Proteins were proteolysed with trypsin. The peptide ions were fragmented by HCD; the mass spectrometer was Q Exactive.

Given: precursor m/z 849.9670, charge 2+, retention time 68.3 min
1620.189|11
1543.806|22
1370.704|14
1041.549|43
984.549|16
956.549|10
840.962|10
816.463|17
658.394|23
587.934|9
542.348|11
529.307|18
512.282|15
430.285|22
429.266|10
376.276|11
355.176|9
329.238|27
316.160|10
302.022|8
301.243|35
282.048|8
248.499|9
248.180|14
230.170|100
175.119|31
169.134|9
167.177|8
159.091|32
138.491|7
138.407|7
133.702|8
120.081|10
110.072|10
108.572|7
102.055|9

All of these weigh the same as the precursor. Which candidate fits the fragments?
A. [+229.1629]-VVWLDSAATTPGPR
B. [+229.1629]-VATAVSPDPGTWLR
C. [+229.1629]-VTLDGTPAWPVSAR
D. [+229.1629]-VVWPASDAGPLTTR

Pick C, [+229.1629]-VTLDGTPAWPVSAR.

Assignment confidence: 0.90
Explained peaks:
m/z 230.170: tag ion
m/z 1041.549: y10
m/z 301.243: a1
m/z 159.091: immonium W
m/z 175.119: y1
m/z 329.238: b1
m/z 658.394: b4
m/z 430.285: b2
m/z 529.307: y5
m/z 816.463: b6
m/z 984.549: b8
m/z 512.282: y5-NH3
m/z 1370.704: y13
m/z 840.962: p-H2O++
m/z 316.160: y3-NH3
m/z 355.176: PAW internal